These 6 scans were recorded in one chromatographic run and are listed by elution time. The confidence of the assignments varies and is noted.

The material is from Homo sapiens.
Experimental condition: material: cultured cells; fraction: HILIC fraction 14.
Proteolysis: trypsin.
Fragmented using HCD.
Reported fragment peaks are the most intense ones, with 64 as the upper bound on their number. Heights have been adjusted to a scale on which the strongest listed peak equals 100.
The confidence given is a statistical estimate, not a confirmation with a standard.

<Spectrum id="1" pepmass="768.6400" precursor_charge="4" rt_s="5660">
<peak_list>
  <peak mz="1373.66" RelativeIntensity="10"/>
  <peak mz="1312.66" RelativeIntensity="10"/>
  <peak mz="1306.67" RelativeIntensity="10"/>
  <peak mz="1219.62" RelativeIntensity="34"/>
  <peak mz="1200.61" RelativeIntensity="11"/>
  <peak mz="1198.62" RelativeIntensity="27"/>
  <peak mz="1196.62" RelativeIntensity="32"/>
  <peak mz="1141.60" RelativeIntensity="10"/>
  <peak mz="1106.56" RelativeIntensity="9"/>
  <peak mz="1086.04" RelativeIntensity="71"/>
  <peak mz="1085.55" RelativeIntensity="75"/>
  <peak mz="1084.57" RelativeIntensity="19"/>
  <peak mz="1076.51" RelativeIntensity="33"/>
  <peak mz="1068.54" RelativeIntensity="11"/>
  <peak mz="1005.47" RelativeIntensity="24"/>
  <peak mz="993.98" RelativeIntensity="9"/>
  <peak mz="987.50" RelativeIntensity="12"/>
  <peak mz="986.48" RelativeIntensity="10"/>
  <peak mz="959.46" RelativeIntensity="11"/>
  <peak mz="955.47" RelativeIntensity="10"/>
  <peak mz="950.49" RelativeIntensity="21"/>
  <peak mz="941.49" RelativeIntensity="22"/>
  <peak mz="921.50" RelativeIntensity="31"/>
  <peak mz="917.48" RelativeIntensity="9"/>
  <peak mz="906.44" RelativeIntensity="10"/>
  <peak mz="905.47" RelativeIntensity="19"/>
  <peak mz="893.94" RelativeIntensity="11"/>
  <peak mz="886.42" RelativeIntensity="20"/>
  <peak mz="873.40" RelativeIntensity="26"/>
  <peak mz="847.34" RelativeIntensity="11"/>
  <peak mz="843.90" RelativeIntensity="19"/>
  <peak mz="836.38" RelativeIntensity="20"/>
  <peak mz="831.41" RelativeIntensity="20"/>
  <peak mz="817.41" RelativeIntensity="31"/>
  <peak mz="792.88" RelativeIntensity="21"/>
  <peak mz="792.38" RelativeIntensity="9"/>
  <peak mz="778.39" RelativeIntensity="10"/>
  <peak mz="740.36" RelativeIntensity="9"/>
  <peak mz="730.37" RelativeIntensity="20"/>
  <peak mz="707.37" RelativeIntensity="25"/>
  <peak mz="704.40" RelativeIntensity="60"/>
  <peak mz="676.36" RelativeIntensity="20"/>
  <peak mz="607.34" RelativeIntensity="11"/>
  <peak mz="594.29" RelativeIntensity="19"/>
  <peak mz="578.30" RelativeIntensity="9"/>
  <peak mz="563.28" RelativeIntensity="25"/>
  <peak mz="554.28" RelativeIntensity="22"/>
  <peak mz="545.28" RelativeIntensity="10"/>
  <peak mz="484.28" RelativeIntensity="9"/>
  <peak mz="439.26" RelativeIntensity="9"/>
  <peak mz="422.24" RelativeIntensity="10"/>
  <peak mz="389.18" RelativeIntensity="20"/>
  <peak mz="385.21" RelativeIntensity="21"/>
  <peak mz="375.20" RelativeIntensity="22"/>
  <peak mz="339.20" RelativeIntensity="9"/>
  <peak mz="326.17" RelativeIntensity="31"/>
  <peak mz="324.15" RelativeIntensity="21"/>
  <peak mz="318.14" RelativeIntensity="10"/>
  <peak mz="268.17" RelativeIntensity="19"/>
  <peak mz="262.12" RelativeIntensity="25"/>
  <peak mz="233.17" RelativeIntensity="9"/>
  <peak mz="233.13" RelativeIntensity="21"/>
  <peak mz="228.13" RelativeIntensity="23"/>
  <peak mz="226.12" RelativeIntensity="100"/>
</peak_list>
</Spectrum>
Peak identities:
578.30	y5
836.38	y7
1200.61	y10
843.90	y14^2
563.28	b5
676.36	b6
1085.55	b10
1068.54	b19^2
1076.51	y19-H2O^2
318.14	b3-H2O
545.28	b5-H2O
Hits:
- TSFNLLPQPSSIVLEEDHKVEESC[Carbamidomethyl]AIK at M+1	0.70
- TSFNLLPQ[Deamidated]PSSIVLEEDHKVEESC[Carbamidomethyl]AIK	0.20
A deamidated peptide is hard to tell from a heavier isotope of the unmodified one.
Source protein: Zinc finger CCHC domain-containing protein 8 (ZCCHC8, Q6NZY4)

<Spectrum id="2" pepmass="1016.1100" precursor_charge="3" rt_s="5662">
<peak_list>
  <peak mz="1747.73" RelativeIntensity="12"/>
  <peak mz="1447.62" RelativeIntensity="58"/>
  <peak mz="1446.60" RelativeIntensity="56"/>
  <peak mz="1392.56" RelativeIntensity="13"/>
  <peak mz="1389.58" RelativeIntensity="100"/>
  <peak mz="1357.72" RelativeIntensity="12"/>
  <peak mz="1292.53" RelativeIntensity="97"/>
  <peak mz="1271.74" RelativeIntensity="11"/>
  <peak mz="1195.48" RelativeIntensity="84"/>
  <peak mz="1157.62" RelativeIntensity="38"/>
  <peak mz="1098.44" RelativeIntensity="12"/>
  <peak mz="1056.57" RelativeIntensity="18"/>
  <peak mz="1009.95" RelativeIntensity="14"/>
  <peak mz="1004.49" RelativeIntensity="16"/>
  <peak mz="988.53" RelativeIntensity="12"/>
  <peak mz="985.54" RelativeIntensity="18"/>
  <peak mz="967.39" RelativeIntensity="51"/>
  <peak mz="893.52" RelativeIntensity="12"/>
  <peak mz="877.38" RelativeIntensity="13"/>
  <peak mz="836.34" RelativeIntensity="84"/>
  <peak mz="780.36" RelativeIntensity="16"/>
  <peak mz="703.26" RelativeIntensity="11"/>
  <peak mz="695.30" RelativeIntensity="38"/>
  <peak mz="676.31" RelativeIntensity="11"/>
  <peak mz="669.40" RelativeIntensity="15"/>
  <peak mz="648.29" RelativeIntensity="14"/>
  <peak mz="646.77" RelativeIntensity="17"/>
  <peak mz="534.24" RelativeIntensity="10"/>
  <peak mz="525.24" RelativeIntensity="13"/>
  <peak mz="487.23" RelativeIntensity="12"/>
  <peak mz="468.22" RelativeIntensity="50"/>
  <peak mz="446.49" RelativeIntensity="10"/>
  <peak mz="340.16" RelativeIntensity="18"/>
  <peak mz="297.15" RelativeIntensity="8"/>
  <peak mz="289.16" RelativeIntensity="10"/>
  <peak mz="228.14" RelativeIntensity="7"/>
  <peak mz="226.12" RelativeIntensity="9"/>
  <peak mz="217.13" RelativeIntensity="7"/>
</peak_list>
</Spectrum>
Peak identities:
289.16	y2
534.24	y4
648.29	y5
836.34	y7
967.39	y8
1098.44	y9
1195.48	y10
1292.53	y11
646.77	y11^2
1389.58	y12
695.30	y12^2
1446.60	y13
487.23	b5
877.38	b9
226.12	int(PAG)
228.14	int(IN)
Hits:
- GAINMGDAFSPAPAGN[Deamidated]QGPPPMMGMNMNNR	0.50
- GAINMGDAFSPAPAGNQ[Deamidated]GPPPMMGMNMNNR	0.25
- GAINMGDAFSPAPAGNQGPPPMMGMNMNNR at M+1	0.15
Source protein: Paraspeckle component 1 (PSPC1, Q8WXF1)

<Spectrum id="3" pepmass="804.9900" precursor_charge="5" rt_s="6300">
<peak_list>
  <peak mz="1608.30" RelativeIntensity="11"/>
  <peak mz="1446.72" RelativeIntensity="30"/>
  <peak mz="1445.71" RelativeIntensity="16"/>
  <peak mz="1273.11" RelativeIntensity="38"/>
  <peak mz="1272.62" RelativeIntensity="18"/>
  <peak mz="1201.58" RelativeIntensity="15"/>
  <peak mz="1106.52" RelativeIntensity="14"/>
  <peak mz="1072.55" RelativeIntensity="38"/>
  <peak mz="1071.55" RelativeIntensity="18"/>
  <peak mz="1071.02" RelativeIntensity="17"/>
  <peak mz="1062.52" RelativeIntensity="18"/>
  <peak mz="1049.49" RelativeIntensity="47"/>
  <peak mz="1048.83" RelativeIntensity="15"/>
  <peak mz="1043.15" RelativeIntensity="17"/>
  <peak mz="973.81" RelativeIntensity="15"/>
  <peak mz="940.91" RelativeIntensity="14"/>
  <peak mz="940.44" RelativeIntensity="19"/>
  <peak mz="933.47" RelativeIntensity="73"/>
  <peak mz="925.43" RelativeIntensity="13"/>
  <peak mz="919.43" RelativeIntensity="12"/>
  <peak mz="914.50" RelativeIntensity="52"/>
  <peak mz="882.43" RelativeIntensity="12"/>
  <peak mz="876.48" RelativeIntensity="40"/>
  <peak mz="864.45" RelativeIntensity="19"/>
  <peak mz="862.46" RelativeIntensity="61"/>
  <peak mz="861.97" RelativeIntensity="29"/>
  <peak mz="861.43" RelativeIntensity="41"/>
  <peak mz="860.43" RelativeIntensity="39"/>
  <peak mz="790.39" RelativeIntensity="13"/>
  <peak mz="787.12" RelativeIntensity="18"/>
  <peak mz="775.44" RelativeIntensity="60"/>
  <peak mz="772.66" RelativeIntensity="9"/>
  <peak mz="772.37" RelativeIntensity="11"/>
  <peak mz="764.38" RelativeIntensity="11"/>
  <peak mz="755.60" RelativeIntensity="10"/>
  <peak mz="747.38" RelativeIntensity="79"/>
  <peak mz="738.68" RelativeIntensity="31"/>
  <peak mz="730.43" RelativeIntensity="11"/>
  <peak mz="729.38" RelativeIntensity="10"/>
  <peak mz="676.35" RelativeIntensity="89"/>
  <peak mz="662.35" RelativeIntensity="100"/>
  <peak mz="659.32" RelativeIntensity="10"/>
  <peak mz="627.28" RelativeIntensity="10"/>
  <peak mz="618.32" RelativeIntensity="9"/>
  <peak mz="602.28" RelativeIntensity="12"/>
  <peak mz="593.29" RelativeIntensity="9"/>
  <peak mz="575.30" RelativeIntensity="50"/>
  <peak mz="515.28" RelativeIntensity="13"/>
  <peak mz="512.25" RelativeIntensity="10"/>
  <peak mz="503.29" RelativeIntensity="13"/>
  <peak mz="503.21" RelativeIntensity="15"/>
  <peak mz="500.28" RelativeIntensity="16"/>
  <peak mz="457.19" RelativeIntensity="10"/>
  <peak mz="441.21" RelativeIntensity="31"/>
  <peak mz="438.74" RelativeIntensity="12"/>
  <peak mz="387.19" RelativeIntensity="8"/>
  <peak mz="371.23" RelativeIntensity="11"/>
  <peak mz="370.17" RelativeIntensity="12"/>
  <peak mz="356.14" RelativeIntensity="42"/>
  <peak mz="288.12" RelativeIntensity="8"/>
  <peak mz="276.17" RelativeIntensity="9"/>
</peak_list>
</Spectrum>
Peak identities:
575.30	y5
676.35	y6
747.38	y7
933.47	y8
1445.71	y12
940.44	y15^2
627.28	y15^3
1048.83	y27^3
276.17	b2
662.35	b6
775.44	b7
876.48	b8
438.74	b8^2
371.23	y3-H2O
500.28	y4-H2O
659.32	y6-NH3
729.38	y7-H2O
1106.52	y18-NH3^2
1062.52	b20-NH3^2
288.12	int(ETG)
356.14	int(PEE)
457.19	int(TPEE)
503.21	int(PEEF)
602.28	int(PEEFV)
1446.72	y12 13C
Hits:
- FKETGVITPEEFVAAGDHLVHHC[Carbamidomethyl]PTWQWATGEELK at M+1	0.50
- FKETGVITPEEFVAAGDHLVHHC[Carbamidomethyl]PTWQ[Deamidated]WATGEELK	0.40
A deamidated peptide is hard to tell from a heavier isotope of the unmodified one.
Source protein: Ubiquitin-like-conjugating enzyme ATG3 (ATG3, Q9NT62)

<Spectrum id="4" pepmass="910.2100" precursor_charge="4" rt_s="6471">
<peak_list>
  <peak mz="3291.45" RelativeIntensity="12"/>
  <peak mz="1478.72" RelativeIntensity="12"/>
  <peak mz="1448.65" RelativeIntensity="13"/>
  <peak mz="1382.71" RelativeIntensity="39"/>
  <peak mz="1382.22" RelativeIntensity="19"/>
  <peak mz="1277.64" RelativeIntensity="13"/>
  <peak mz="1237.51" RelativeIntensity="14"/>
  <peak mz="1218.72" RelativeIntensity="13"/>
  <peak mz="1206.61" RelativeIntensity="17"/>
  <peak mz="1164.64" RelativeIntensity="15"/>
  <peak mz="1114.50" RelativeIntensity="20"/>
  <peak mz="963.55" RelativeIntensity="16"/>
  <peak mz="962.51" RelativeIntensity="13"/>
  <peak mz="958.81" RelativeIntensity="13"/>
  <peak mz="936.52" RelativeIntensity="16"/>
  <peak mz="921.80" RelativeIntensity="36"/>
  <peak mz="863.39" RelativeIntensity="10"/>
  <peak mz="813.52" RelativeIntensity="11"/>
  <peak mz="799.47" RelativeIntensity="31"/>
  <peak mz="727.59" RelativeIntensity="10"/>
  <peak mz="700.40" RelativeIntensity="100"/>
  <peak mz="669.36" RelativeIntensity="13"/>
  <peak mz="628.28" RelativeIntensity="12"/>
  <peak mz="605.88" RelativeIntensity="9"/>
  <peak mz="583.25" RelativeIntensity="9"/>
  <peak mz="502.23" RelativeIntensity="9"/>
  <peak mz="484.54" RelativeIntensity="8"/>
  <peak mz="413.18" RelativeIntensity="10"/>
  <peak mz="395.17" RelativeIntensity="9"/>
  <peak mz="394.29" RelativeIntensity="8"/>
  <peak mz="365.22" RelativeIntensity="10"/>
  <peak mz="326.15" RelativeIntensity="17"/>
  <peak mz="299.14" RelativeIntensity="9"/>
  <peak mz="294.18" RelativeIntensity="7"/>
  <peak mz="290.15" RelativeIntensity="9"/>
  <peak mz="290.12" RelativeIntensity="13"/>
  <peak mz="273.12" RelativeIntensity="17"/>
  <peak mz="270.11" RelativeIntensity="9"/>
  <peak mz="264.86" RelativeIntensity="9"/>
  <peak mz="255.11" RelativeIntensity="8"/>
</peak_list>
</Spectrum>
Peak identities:
290.15	y2
700.40	y6
799.47	y7
936.52	y8
1164.64	y10
1277.64	y22^2
1382.71	y24^2
273.12	b4
502.23	b7
255.11	b4-H2O
326.15	b5-H2O
413.18	b6-H2O
290.12	int(SAM)
Hits:
- AGGSASAMLQPLLDNQVGFKNMQN[Deamidated]VEHVPLSLDR	0.30
- AGGSASAMLQPLLDN[Deamidated]QVGFKNMQNVEHVPLSLDR	0.20
- AGGSASAMLQPLLDNQVGFKN[Deamidated]MQNVEHVPLSLDR	0.15
- AGGSASAMLQPLLDNQ[Deamidated]VGFKNMQNVEHVPLSLDR	0.10
Same sequence; the site is what is uncertain.

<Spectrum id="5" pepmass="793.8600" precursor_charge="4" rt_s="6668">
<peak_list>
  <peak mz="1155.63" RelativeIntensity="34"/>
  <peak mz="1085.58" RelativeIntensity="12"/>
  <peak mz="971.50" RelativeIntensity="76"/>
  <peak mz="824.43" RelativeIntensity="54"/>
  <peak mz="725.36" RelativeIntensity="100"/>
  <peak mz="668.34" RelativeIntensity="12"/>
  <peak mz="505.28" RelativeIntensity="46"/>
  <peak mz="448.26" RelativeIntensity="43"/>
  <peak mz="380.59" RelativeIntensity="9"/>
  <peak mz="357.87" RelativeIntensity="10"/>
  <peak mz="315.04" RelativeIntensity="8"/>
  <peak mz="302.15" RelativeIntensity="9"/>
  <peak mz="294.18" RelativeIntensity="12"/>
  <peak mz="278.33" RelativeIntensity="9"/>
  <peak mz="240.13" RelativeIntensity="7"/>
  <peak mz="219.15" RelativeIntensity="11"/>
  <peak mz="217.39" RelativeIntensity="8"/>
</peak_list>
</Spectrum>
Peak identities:
294.18	y2
448.26	y4
505.28	y5
668.34	y6
725.36	y7
824.43	y8
971.50	y9
1155.63	y11
302.15	int(PGF)
Hits:
- KYC[Carbamidomethyl]GSGFHGSDNVFSN[Deamidated]MQALFVGYGPGFK	0.35
- KYC[Carbamidomethyl]GSGFHGSDN[Deamidated]VFSNMQALFVGYGPGFK	0.30
- KYC[Carbamidomethyl]GSGFHGSDNVFSNMQ[Deamidated]ALFVGYGPGFK	0.15
- KYC[Carbamidomethyl]GSGFHGSDNVFSNMQALFVGYGPGFK at M+1	0.05
Source protein: Ectonucleotide pyrophosphatase/phosphodiesterase family member 1 (ENPP1, P22413)

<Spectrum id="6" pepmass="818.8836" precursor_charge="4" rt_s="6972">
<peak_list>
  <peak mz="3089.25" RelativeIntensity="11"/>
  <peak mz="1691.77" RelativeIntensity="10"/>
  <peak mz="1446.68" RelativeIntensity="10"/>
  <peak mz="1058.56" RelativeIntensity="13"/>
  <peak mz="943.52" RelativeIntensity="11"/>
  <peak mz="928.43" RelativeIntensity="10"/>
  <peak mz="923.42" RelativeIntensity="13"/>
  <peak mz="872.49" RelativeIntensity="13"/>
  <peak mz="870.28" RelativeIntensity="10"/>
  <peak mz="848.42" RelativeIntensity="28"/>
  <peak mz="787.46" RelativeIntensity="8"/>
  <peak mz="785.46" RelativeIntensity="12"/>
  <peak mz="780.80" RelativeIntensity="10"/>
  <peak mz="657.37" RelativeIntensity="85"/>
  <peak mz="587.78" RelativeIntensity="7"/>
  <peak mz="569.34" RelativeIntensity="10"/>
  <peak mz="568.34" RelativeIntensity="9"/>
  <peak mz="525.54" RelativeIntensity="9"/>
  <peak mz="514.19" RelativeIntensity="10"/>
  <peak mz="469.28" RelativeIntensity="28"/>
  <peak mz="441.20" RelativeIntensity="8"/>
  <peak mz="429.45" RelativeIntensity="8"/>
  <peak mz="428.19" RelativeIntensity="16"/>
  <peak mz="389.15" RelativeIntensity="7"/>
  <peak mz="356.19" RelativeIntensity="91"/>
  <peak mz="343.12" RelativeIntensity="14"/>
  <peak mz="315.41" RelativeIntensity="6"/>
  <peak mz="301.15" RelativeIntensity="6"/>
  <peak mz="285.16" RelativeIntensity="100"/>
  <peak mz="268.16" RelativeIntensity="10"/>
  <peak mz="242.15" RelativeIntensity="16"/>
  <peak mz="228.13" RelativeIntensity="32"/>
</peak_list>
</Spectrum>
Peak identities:
657.37	y6
785.46	y7
872.49	y8
1058.56	y10
1446.68	y13
228.13	b2
285.16	b3
356.19	b4
469.28	b5
568.34	b6
242.15	int(LGA)
268.16	int(PGL)
428.19	int(PGLC[Carbamidomethyl])
514.19	int(PDWD)
Hits:
- [Carbamyl]-ALGALVDSC[Carbamidomethyl]APGLC[Carbamidomethyl]PDWDSWDASKPVTNAR	0.90
PTMs: carbamylation on the N-terminus, carbamidomethylation on C9 and carbamidomethylation on C14 | Formula: C140H214N40O47S2 | Calculated monoisotopic mass: 3271.5026 Da | Precursor mass error: +0.8 ppm | Intensity explained: 71% | Source protein: Filamin-A (FLNA, P21333)